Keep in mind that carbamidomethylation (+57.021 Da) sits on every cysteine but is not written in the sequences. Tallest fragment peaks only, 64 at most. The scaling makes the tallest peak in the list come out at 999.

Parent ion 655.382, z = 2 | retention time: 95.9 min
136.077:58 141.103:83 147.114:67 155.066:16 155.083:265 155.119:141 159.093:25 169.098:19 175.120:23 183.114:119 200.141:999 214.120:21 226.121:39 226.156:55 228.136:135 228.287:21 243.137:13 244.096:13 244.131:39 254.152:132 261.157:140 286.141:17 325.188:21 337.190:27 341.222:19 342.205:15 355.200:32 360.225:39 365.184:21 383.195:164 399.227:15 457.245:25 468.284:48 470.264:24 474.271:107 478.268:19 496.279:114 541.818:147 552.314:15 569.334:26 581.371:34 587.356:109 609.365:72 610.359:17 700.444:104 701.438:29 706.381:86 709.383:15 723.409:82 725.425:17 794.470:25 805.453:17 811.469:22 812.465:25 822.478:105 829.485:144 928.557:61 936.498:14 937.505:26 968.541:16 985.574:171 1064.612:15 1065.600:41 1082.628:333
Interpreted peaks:
147.11 → y1
261.16 → y2
360.23 → y3
474.27 → y4
587.36 → y5
700.44 → y6
829.49 → y7
928.56 → y8
985.57 → y9
1082.63 → y10
541.82 → y10 2+
228.14 → b2
325.19 → b3
723.41 → b7
244.13 → y2-NH3
457.25 → y4-NH3
811.47 → y7-H2O
812.47 → y7-NH3
968.54 → y9-NH3
1064.61 → y10-H2O
1065.60 → y10-NH3
365.18 → b4-NH3
706.38 → b7-NH3
200.14 → a2
155.08 → int(PG)
214.12 → int(NV)
243.14 → int(EL)
254.15 → int(PGV)
286.14 → int(GVE)
341.22 → int(LLN)
342.21 → int(VEL)
383.20 → int(PGVE)
399.23 → int(GVEL)
470.26 → int(ELLN)
496.28 → int(PGVEL)
609.37 → int(PGVELL)
Match: NIPGVELLNVNK (confidence 0.99)
Mods: none | Theoretical neutral mass: 1308.7402 Da | Intensity explained: 78% | Bond coverage: 10 of 11 | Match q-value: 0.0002 | Precursor neutral mass: 1308.749 Da

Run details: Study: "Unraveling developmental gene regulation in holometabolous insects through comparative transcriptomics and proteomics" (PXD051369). Biological source: Bombyx mori. The sample: material: whole animal; time: egg, freshly laid (white); stage: egg. The peptides come from proteins digested with trypsin. Tandem mass spectra were obtained on Orbitrap Exploris 480 by means of HCD fragmentation.